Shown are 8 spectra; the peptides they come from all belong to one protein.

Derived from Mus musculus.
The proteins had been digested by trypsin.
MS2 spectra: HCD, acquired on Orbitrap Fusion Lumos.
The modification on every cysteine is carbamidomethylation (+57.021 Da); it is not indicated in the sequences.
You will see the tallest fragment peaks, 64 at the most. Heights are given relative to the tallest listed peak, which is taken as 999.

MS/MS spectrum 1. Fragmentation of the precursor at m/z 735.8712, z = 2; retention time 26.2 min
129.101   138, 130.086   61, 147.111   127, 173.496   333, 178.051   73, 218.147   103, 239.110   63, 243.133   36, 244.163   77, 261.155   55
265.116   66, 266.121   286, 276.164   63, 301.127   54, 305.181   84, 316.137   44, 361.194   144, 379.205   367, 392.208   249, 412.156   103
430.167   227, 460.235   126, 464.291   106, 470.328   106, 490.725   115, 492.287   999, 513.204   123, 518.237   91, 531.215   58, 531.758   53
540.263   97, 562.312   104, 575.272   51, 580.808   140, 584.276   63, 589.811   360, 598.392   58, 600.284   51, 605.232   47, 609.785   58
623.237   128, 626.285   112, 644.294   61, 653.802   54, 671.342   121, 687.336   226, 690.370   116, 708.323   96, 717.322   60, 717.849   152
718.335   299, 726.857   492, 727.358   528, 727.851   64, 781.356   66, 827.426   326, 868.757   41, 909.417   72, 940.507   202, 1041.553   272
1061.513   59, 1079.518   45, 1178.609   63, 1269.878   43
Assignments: {"147.111": "y1", "218.147": "y2", "305.181": "y3", "392.208": "y4", "562.312": "y6", "690.370": "y7", "827.426": "y8", "940.507": "y9", "1041.553": "y10", "1178.609": "y11", "589.811": "y11²⁺", "671.342": "y12²⁺", "430.167": "b3", "531.215": "b4", "644.294": "b5", "781.356": "b6", "909.417": "b7", "490.725": "b8²⁺", "1079.518": "b9", "540.263": "b9²⁺", "129.101": "y1-H2O", "130.086": "y1-NH3", "580.808": "y11-H2O²⁺", "412.156": "b3-H2O", "513.204": "b4-H2O", "626.285": "b5-H2O", "1061.513": "b9-H2O", "531.758": "b9-NH3²⁺", "575.272": "b10-NH3²⁺", "653.802": "b12-H2O²⁺", "265.116": "a2", "726.857": "p-H2O²⁺", "727.358": "p-NH3²⁺", "239.110": "int. HT", "266.121": "int. HQ", "301.127": "int. YH", "379.205": "int. LHQ"}
First choice: EYHTLHQAVSSAK (prob. 99%)

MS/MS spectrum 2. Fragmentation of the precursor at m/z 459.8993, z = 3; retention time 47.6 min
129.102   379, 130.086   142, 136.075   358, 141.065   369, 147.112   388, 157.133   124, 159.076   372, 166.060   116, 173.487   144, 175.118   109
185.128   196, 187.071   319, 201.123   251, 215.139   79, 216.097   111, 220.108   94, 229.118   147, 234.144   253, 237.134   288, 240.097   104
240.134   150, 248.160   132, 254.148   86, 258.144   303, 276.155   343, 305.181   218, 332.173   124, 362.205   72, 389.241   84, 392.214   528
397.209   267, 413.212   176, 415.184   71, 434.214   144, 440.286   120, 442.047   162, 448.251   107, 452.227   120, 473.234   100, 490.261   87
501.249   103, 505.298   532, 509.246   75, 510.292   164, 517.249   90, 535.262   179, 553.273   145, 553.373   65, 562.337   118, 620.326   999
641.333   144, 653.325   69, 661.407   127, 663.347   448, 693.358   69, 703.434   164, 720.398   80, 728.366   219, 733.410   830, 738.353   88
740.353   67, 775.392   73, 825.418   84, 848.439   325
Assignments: {"147.112": "y1", "234.144": "y2", "397.209": "y3", "510.292": "y4", "641.333": "y5", "728.366": "y6", "825.418": "y7", "413.212": "y7²⁺", "237.134": "b2", "452.227": "b5", "553.273": "b6", "129.102": "y1-H2O", "130.086": "y1-NH3", "434.214": "b5-H2O", "535.262": "b6-H2O", "216.097": "int. GGT", "136.075": "imm(Y)"}
First choice: VHGGTTPSMIYSK (prob. 99%)

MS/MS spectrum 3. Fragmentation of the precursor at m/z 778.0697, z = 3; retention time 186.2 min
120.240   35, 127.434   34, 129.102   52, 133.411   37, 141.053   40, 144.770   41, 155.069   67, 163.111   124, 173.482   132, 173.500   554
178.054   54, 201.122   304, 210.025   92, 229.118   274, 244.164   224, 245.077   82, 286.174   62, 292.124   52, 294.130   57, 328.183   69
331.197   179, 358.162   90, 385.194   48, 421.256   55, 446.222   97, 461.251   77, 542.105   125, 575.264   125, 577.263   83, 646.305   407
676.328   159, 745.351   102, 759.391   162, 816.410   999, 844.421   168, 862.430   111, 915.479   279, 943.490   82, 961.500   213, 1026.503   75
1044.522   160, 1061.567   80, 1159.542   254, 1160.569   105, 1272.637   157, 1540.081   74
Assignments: {"244.164": "y2", "331.197": "y3", "446.222": "y4", "575.264": "y5", "646.305": "y6", "759.391": "y7", "816.410": "y8", "915.479": "y9", "1044.522": "y10", "1159.542": "y11", "1272.637": "y12", "229.118": "b2", "577.263": "b5", "676.328": "b6", "862.430": "b8", "961.500": "b9", "129.102": "y1-H2O", "1026.503": "y10-H2O", "745.351": "b7-H2O", "844.421": "b8-H2O", "943.490": "b9-H2O", "201.122": "a2", "245.077": "int. DE", "286.174": "int. VSV", "358.162": "int. LDE"}
First choice: DLGQYVSVVVLDEVGLAEDSPK (prob. 99%)

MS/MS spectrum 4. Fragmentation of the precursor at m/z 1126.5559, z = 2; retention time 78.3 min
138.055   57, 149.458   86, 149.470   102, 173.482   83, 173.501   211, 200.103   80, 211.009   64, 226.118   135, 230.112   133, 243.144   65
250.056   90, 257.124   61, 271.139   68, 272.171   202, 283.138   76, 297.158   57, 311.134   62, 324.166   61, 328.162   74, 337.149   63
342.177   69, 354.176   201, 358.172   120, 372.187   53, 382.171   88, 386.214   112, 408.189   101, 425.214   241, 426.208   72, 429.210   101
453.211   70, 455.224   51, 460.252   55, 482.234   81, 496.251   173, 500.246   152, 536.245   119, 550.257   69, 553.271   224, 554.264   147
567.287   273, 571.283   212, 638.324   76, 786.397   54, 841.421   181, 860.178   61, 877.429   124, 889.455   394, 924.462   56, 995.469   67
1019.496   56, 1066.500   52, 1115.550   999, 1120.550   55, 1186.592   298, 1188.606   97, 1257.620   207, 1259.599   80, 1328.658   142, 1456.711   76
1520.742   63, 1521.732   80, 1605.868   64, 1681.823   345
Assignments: {"272.171": "y2", "386.214": "y3", "889.455": "y8", "1115.550": "y10", "1186.592": "y11", "1257.620": "y12", "1328.658": "y13", "1456.711": "y14", "1681.823": "y16", "841.421": "y16²⁺", "230.112": "b2", "358.172": "b3", "429.210": "b4", "500.246": "b5", "571.283": "b6", "924.462": "b9", "482.234": "b5-H2O", "553.271": "b6-H2O", "554.264": "b6-NH3", "1120.550": "b12-NH3", "200.103": "int. QA", "226.118": "int. PQ", "257.124": "int. QQ", "271.139": "int. QAA", "297.158": "int. APQ", "328.162": "int. QQA", "342.177": "int. QAAA", "354.176": "int. PQQ", "425.214": "int. APQQ", "496.251": "int. PQQAA", "567.287": "int. PQQAAA"}
First choice: TQQAAAPQQAAAPEPTSAFNPR (prob. 99%)

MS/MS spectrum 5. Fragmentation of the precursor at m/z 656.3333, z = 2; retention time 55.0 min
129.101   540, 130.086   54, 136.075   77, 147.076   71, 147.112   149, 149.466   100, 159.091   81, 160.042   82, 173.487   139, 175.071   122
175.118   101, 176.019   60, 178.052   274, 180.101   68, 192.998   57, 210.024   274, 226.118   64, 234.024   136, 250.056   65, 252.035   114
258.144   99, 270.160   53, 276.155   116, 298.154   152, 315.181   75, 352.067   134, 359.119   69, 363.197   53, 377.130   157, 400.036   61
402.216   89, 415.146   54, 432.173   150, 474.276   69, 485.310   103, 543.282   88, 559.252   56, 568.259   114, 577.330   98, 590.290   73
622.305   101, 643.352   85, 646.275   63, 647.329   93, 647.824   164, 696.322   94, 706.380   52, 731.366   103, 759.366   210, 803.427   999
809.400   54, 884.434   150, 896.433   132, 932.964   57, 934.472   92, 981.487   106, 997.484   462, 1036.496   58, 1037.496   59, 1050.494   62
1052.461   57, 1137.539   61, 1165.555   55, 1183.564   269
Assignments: {"147.112": "y1", "276.155": "y2", "568.259": "y4", "696.322": "y5", "809.400": "y6", "896.433": "y7", "997.484": "y8", "1183.564": "y9", "315.181": "b2", "1036.496": "b8", "1165.555": "b9", "129.101": "y1-H2O", "130.086": "y1-NH3", "258.144": "y2-H2O", "298.154": "b2-NH3", "647.329": "p-H2O²⁺", "647.824": "p-NH3²⁺", "136.075": "imm(Y)", "159.091": "imm(W)", "1037.496": "b8+i"}
First choice: KWTSLQYEEK (prob. 99%)
Likely also present: SSSDMPETITSR, charge 2, m/z 655.80; its peaks: b2 175.071, y1 175.118, y3 363.197, b4 377.130, y5 577.330, y7 803.427

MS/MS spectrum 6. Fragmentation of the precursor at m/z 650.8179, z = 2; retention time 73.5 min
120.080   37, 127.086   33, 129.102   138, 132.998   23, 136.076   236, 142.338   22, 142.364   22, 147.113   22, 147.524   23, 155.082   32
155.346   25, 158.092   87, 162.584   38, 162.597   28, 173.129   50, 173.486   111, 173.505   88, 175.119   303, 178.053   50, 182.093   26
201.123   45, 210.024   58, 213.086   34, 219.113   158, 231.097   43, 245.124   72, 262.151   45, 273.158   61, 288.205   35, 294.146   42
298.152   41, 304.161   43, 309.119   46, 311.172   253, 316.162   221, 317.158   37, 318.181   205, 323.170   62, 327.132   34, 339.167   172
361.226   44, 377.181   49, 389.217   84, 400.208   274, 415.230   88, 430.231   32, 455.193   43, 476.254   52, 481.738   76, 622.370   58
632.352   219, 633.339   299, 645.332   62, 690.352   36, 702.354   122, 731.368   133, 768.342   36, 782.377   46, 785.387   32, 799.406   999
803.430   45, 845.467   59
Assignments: {"175.119": "y1", "262.151": "y2", "645.332": "y6", "323.170": "y6²⁺", "702.354": "y7", "799.406": "y8", "400.208": "y8²⁺", "481.738": "y9²⁺", "339.167": "b3", "158.092": "y1-NH3", "245.124": "y2-NH3", "782.377": "y8-NH3", "311.172": "a3", "127.086": "int. PG-CO", "155.082": "int. PG", "136.076": "imm(Y)"}
First choice: (pyro)-QNIYPGPQASSR (prob. 99%)

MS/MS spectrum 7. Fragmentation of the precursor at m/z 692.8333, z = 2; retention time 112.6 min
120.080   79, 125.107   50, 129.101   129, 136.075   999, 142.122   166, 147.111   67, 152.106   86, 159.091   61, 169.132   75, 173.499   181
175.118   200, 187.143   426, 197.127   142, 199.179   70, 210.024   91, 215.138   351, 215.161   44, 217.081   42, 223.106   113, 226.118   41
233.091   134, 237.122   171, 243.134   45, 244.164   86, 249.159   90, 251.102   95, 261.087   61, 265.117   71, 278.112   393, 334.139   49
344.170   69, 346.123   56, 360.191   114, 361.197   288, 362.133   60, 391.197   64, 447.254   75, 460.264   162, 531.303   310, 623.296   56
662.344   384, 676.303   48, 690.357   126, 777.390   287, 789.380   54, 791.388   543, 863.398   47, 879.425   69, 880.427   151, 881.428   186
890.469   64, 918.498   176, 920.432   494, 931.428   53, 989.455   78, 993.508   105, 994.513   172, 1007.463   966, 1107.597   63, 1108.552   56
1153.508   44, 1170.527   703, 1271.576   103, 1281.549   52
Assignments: {"175.118": "y1", "361.197": "y2", "460.264": "y3", "531.303": "y4", "662.344": "y5", "791.388": "y6", "920.432": "y7", "1007.463": "y8", "1170.527": "y9", "1271.576": "y10", "215.138": "b2", "344.170": "y2-NH3", "989.455": "y8-H2O", "1153.508": "y9-NH3", "197.127": "b2-H2O", "360.191": "b3-H2O", "187.143": "a2", "217.081": "int. SE", "223.106": "int. YS-CO", "233.091": "int. YS-H2O", "237.122": "int. TY-CO", "251.102": "int. YS", "265.117": "int. TY", "346.123": "int. SEE", "136.075": "imm(Y)", "159.091": "imm(W)"}
First choice: LTYSEEMAVWR (prob. 99%)

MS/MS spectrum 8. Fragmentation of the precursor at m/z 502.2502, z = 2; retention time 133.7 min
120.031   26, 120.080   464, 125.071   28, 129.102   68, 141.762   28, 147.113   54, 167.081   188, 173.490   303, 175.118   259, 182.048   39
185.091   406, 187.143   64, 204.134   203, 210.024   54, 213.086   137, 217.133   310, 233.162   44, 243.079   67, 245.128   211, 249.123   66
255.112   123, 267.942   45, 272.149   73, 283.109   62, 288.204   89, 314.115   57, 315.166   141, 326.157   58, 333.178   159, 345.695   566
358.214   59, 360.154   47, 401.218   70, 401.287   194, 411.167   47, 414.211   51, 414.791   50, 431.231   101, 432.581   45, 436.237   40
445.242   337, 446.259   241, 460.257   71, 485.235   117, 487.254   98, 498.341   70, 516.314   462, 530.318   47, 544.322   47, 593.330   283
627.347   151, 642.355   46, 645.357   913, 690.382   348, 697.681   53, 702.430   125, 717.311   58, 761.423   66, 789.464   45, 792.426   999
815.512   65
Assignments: {"147.113": "y1", "204.134": "y2", "333.178": "y3", "446.259": "y4", "593.330": "y5", "690.382": "y6", "345.695": "y6²⁺", "761.423": "y7", "243.079": "b2", "314.115": "b3", "411.167": "b4", "129.102": "y1-H2O", "315.166": "y3-H2O", "358.214": "int. PFL", "487.254": "int. PFLE", "120.080": "imm(F)"}
First choice: (pyro)-QMAPFLEGK (prob. 99%)

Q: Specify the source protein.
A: E3 ubiquitin-protein ligase RNF213 (Rnf213, E9Q555).